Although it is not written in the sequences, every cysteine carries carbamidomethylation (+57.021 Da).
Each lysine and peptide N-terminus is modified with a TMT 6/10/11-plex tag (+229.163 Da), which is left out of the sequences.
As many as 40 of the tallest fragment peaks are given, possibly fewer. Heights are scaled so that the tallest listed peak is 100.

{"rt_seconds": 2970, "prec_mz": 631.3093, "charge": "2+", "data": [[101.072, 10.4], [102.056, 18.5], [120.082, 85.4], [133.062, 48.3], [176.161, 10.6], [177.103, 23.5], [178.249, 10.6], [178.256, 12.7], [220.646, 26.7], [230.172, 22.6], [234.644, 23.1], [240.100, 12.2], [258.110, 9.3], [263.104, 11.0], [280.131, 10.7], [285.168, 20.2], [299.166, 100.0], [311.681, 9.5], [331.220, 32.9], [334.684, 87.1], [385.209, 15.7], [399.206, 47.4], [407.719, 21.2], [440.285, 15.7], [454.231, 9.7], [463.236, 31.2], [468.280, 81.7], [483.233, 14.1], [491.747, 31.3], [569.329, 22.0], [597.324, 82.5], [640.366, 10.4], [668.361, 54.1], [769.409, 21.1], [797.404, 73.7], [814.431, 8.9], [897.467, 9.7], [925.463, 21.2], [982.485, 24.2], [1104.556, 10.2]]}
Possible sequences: {"THEAEQGFN": 0.99}
PTMs: only the fixed ones
Theoretical neutral mass: 1260.5938 Da
Error: +8.1 ppm
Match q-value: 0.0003
Protein: Reductive dehalogenase (Dhaf_0713, B8FVZ1)
Organism: Desulfitobacterium hafniense
Precursor neutral mass: 1260.604 Da
Peptide ends: one end was not made by the enzyme
Fragment annotation: 133.062 y1 | 280.131 y2 | 331.220 b1 | 468.280 b2 | 597.324 b3 | 668.361 b4 | 334.684 b4^2 | 797.404 b5 | 399.206 b5^2 | 925.463 b6 | 463.236 b6^2 | 982.485 b7 | 491.747 b7^2 | 263.104 y2-NH3 | 454.231 b6-H2O^2 | 483.233 b7-NH3^2 | 440.285 a2 | 569.329 a3 | 640.366 a4 | 769.409 a5 | 897.467 a6 | 240.100 EQ-H2O internal | 258.110 EQ internal | 101.072 immonium Q | 102.056 immonium E | 120.082 immonium F | 230.172 tag ion

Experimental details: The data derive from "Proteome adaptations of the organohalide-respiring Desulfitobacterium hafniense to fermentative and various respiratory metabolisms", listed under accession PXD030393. The specimen is from Desulfitobacterium hafniense DCB-2. Experimental condition: strain: DCB-2; material: cells; extract: OFF-Gel peptide fraction; fraction: 02. Enzymatic digestion was performed using trypsin. Measured on Orbitrap Fusion Lumos (HCD).